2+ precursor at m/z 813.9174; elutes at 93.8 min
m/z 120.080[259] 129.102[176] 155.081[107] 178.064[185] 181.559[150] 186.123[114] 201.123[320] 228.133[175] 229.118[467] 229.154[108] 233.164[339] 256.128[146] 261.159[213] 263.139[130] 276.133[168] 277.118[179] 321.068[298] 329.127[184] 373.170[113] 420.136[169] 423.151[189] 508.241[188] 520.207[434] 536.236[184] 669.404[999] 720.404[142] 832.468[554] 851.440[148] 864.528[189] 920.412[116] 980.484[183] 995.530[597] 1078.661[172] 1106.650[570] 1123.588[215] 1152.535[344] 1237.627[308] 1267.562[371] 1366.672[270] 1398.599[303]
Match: LFENQYYPNGIRL [confident]
Mods: none | Theoretical neutral mass: 1625.8202 Da | Error: +0.0 ppm | Share of listed intensity explained: 36% | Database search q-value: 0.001 | Protein match: IQ motif and SEC7 domain-containing protein 1 (IQSEC1, Q6DN90) | Protein positions: 815-827 | Protein's organism: Homo sapiens | Precursor neutral mass: 1625.820 Da
Peak identities:
120.08	imm F
233.16	a2
261.16	b2
669.40	y6
832.47	y7
995.53	y8
1123.59	y9
1237.63	y10
1366.67	y11

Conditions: The sample was prepared from Homo sapiens. Peptides were generated by digestion with chymotrypsin. Setup: Orbitrap Eclipse, HCD.